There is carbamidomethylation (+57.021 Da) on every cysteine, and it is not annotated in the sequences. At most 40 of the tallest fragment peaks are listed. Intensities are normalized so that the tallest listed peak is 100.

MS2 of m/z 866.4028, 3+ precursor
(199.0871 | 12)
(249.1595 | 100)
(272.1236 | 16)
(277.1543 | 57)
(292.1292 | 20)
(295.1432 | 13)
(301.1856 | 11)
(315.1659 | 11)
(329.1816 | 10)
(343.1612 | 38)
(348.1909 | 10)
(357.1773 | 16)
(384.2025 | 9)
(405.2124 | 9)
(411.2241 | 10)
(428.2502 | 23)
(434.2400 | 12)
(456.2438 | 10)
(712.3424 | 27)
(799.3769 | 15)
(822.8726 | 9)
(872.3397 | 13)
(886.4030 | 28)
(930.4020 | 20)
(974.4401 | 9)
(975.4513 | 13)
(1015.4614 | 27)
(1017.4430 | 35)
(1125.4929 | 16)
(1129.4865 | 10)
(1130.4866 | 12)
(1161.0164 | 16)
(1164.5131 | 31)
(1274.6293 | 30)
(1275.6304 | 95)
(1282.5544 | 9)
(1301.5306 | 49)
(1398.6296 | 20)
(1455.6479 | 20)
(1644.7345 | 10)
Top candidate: LYAGYGLSESTGPHFMSSPYNYR
Est. probability: 90%
Other possibilities: none in contention
PTMs: none | Calculated mass: 2596.1693 Da | Matched intensity: 50% | Bond coverage: 12 of 22 | From protein: Long-chain-fatty-acid--CoA ligase ACSBG1 (Acsbg1, Q99PU5) | Protein positions: 467-489 | Protein's organism: Mus musculus | Precursor neutral mass: 2596.187 Da
Explained peaks: 249.1595 [a2], 277.1543 [b2], 292.1292 [YAG internal], 348.1909 [b3], 405.2124 [b4], 712.3424 [y5], 799.3769 [y6], 886.4030 [y7], 930.4020 [y16++], 1015.4614 [y18++], 1017.4430 [y8], 1125.4929 [y20++], 1161.0164 [y21++], 1164.5131 [y9], 1398.6296 [y11], 1455.6479 [y12]
Looks chimeric with: VGDAIPSVEVFEGEPGK (2+), giving 272.1236 [b3], 301.1856 [y3], 343.1612 [b4], 456.2438 [b5], 1274.6293 [y12]

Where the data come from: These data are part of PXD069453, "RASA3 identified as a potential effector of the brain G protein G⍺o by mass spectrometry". Organism(s): Mus musculus. Digestion of the proteins employed trypsin. Tandem mass spectra were obtained on Q Exactive Plus.